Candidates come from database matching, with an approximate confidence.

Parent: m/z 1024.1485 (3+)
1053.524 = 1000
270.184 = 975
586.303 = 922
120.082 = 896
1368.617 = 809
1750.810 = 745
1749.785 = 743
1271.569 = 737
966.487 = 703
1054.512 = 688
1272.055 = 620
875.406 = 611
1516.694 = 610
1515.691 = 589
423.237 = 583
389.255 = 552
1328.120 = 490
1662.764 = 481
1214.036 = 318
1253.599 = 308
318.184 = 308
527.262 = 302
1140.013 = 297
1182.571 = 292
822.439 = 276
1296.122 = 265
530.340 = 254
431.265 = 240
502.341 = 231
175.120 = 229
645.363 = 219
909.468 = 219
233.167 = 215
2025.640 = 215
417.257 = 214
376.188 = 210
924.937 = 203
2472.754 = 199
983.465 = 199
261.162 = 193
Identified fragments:
175.12	y1+
423.24	y3+
586.30	y4+
822.44	y6+
909.47	y7+
966.49	y8+
1053.52	y9+
527.26	y9++
1182.57	y10+
1253.60	y11+
1368.62	y12+
1515.69	y13+
1662.76	y14+
1749.79	y15+
875.41	y15++
924.94	y16++
1140.01	y20++
270.18	b3+
417.26	b4+
530.34	b5+
645.36	b6+
389.26	a4+
502.34	a5+
233.17	internal IF-CO
261.16	internal IF
318.18	internal GIF
376.19	internal FLD
431.27	internal GIFL
120.08	F immonium
1516.69	y13+ 13C
Best hit: VGIFLDM(+15.99)GMQNVSFFDAESGSHVYTFR
P(correct): 85%
Runners-up: VGIFLDMGM(+15.99)QNVSFFDAESGSHVYTFR [10%]
Too few site-determining ions to place the modification firmly.
Modified residues: oxidation on M7
Theoretical neutral mass: 3069.4001 Da
Share of listed intensity explained: 75%
Bond coverage: 19 of 26
Residues the ladder does not order: V1-I3, G8-N11, H22-V23, T25-F26

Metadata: The origin of the sample is Homo sapiens. Enzyme: trypsin. The fragments were produced by HCD.